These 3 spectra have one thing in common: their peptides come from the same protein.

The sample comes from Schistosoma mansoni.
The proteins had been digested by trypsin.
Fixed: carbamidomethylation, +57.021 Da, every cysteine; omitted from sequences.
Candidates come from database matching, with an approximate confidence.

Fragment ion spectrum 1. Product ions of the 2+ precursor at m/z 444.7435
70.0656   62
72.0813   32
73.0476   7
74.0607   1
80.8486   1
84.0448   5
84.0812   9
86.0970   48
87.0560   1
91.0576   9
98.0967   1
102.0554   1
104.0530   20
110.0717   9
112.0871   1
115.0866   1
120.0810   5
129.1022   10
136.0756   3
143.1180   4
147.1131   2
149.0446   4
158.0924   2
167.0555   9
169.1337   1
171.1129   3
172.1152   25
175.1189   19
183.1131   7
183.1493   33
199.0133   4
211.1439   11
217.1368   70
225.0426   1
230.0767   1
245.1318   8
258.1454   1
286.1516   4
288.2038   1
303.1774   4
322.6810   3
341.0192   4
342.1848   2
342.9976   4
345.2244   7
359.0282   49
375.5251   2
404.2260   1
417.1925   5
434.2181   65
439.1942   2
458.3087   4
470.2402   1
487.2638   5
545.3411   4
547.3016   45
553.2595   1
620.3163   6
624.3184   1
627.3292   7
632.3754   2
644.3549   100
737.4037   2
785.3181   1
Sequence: MLPIMQR
Est. probability: 99%
Identified fragments: y1 +R = 175.12, y2 +Q = 303.18, y3 +M = 434.22, y4 +I = 547.30, y5 +P = 644.35, y5++ = 322.68, b2 +ML = 245.13, b3 +P = 342.18, y1-NH3 = 158.09, y2-NH3 = 286.15, y3-NH3 = 417.19, y5-NH3 = 627.33, a2 = 217.14, int. LP-CO = 183.15, int. LP = 211.14, int. PIMQ = 470.24, imm. P = 70.07, imm. Q-NH3 = 84.04, imm. L/I = 86.10, imm. M = 104.05, imm. R-NH3 = 112.09

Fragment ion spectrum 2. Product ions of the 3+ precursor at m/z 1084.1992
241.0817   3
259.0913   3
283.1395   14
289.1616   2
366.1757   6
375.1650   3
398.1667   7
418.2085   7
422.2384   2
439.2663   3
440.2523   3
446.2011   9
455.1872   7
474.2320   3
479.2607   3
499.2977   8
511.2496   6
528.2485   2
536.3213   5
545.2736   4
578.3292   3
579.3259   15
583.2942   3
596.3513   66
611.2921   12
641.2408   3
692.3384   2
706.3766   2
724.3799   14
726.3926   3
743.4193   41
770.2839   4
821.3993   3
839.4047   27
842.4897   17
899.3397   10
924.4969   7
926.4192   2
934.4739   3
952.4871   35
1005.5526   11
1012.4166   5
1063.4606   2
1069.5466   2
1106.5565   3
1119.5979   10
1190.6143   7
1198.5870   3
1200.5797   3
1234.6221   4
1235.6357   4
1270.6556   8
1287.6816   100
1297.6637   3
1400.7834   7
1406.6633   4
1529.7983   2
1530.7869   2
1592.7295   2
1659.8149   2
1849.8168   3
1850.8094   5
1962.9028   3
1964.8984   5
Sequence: STWVHIDLPGQGDGEEELPANYVFPPINR
Est. probability: 99%
Identified fragments: y2 +NR = 289.16, y4 +PI = 499.30, y5 +P = 596.35, y6 +F = 743.42, y7 +V = 842.49, y8 +Y = 1005.55, y9 +N = 1119.60, y10 +A = 1190.61, y11 +P = 1287.68, y12 +L = 1400.78, y13 +E = 1529.80, b3 +STW = 375.17, b4 +V = 474.23, b5 +H = 611.29, b6 +I = 724.38, b7 +D = 839.40, b8 +L = 952.49, b10 +PG = 1106.56, b11 +Q = 1234.62, b13 +GD = 1406.66, b15 +GE = 1592.73, b17 +EE = 1850.81, y5-NH3 = 579.33, y6-NH3 = 726.39, y11-NH3 = 1270.66, b6-H2O = 706.38, b7-H2O = 821.40, b8-H2O = 934.47, a5 = 583.29, a8 = 924.50, int. EE-H2O = 241.08, int. EE = 259.09, int. PGQ = 283.14, int. HID = 366.18, int. PPIN = 422.24, int. PANY = 446.20, int. PGQGD = 455.19, int. HIDL = 479.26, int. PANYV = 545.27, int. PANYVF = 692.34, b11 isotope = 1235.64

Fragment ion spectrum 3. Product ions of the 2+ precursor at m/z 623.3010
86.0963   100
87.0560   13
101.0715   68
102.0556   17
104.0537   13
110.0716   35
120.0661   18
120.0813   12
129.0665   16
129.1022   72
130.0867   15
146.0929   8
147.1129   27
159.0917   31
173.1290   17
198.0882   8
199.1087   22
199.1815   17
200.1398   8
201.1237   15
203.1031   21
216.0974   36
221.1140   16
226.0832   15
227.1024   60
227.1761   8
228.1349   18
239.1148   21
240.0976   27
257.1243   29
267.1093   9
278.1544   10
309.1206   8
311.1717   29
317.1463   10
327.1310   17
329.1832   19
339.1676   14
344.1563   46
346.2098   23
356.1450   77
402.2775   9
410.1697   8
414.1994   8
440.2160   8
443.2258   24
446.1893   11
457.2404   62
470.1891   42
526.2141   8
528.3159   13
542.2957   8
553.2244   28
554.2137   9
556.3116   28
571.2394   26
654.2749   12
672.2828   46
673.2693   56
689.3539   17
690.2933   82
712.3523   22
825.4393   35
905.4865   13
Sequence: LSQQVPEENTT
Est. probability: 99%
Identified fragments: y1 +T = 120.07, y2 +T = 221.11, y6 = 690.29, b2 +LS = 201.12, b3 +Q = 329.18, b4 +Q = 457.24, b5 +V = 556.31, y1-H2O = 102.06, y2-H2O = 203.10, y3-H2O = 317.15, y4-H2O = 446.19, y6-H2O = 672.28, y6-NH3 = 673.27, b3-H2O = 311.17, b4-NH3 = 440.22, a2 = 173.13, a5 = 528.32, int. SQQ = 344.16, int. PEE = 356.15, int. SQQV = 443.23, int. PEEN = 470.19, int. PEENT = 571.24, imm. L/I = 86.10, imm. N = 87.06, imm. Q = 101.07

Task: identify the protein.
Ndr family, putative (A0A3Q0KBB7).

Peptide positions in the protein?
MLPIMQR (58-64), STWVHIDLPGQGDGEEELPANYVFPPINR (65-93), LSQQVPEENTT (337-347).

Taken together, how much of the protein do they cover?
47/347 residues (14%).